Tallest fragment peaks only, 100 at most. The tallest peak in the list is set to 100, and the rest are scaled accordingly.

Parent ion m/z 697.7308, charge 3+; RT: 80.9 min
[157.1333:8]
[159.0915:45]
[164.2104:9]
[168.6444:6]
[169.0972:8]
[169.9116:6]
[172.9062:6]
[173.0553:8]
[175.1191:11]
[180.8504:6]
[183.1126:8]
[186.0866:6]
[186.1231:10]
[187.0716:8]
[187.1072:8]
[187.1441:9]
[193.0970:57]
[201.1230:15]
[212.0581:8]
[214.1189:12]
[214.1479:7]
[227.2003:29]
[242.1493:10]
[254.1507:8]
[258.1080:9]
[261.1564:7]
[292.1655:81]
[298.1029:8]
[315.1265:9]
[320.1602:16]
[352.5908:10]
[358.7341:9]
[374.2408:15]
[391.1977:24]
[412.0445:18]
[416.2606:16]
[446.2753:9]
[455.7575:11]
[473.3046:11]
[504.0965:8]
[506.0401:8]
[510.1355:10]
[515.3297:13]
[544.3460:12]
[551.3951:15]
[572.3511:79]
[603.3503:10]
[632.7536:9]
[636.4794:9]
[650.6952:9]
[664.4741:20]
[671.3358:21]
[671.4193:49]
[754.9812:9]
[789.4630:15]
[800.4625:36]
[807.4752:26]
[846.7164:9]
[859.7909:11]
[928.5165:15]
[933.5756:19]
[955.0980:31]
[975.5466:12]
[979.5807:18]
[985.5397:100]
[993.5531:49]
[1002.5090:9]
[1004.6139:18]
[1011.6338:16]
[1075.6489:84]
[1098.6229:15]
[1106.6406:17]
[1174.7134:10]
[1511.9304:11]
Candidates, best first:
1. K[+57.0215]FIFLTWIGQEVGVIQR (confidence 0.50)
2. [+57.0215]-KFIFLTWIGQEVGVIQR (confidence 0.40)
Positional isomers that this scan does not fully resolve.
Assigned peaks under the best match: 175.1191 y1 | 416.2606 y3 | 515.3297 y4 | 572.3511 y5 | 671.4193 y6 | 800.4625 y7 | 928.5165 y8 | 985.5397 y9 | 1098.6229 y10 | 446.2753 b3 | 807.4752 b6 | 993.5531 b7 | 1106.6406 b8 | 455.7575 y8-H2O^2 | 789.4630 b6-H2O | 975.5466 b7-H2O | 374.2408 IFL internal | 159.0915 immonium W

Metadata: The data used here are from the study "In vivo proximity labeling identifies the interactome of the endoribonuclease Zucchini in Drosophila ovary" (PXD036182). Organism: Drosophila melanogaster. The sample: material: ovary; extract: streptavidin-enriched biotinylated peptides. Proteolytic enzyme: trypsin. Instrument = Orbitrap Eclipse; fragmentation = HCD.